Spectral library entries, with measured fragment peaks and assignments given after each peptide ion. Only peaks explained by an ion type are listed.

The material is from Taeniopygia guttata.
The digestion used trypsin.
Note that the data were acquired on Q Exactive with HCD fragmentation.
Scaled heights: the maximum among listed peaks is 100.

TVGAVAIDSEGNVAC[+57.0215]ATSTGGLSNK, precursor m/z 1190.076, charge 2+
228.134 34 int(VGA)
258.146 31 b3
299.170 36 int(GAVA)
329.181 100 b4
410.237 27 b5-H2O
481.277 35 b6-H2O
499.283 28 b6
575.321 32 y6
763.394 24 y8
864.429 25 y9
935.467 43 y10
1095.503 38 y11
1166.542 33 y12
1436.679 32 y15
1652.740 28 y17
1767.761 41 y18
1880.887 30 y19
Estimated confidence: almost certain, 99%

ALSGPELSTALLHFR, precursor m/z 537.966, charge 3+
112.087 2 imm(R-NH3)
120.081 62 imm(F)
127.086 7 int(GP-CO)
155.081 8 int(GP)
157.133 100 a2
173.129 12 int(LS-CO)
175.119 26 y1
183.112 3 int(LS-H2O)
185.128 28 b2
199.107 11 int(PE-CO)
199.181 13 int(LL-CO)
201.123 14 int(LS)
215.139 6 int(EL-CO)
227.103 25 int(PE)
227.175 8 int(LL)
242.113 4 int(SGP)
243.134 3 int(EL)
244.165 3 a3
284.124 12 int(GPE)
322.187 10 y2
340.186 10 int(PEL)
371.154 10 int(SGPE)
459.244 16 y3
572.331 16 y4
685.418 13 y5
756.446 11 y6
857.493 16 y7
944.531 39 y8
1057.616 15 y9
1186.657 4 y10
Estimated confidence: almost certain, 99%